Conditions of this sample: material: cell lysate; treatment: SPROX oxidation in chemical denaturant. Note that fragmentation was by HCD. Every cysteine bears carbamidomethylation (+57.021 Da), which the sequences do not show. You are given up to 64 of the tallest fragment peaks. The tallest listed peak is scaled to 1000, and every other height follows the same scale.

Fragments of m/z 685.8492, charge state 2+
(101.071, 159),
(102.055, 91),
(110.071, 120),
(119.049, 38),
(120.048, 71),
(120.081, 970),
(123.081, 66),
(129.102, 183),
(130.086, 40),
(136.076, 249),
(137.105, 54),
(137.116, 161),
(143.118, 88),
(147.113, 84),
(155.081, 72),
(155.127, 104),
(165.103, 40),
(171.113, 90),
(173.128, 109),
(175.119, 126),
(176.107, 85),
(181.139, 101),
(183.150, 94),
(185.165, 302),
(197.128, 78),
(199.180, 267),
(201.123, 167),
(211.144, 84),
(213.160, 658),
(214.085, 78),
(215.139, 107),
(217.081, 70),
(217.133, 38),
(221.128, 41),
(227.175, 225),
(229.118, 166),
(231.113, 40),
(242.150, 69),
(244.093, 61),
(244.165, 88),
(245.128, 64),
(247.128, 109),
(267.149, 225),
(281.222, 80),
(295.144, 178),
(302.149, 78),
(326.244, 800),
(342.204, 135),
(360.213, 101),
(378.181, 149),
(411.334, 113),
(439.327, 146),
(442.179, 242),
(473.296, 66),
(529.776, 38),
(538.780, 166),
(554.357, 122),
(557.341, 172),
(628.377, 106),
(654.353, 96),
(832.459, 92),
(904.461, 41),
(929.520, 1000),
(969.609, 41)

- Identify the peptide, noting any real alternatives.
  FFM(+15.99)PGFAPLTAR 0.99

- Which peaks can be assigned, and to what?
  120.081 imm. F
175.119 y_1
267.149 a_2
295.144 b_2
302.149 int. PGF
378.181 b_3-CH4SO
442.179 b_3
529.776 y_10-H2O^2+
538.780 y_10^2+
557.341 y_5
628.377 y_6
832.459 y_8
929.520 y_9

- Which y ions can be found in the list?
  y1, y5, y6, y8, y9 and y10.